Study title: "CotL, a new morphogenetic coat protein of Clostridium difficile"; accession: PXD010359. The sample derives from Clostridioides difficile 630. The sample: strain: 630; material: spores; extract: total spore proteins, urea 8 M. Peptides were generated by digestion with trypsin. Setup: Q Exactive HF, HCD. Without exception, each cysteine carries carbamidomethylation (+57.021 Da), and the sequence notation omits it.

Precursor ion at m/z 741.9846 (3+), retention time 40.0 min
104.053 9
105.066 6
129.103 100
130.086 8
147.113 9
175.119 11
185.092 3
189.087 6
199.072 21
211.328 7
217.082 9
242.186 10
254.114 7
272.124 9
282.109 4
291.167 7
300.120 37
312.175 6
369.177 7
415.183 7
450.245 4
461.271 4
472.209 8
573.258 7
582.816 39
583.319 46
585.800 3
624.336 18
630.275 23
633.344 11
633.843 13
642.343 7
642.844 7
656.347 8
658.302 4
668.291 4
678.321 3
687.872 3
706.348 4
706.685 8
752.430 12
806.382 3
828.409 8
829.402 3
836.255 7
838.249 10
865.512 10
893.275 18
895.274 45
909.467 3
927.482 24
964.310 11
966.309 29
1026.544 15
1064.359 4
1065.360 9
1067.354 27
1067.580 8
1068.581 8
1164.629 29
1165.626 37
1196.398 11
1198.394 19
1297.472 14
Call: unassigned
Observed mass: 2222.932 Da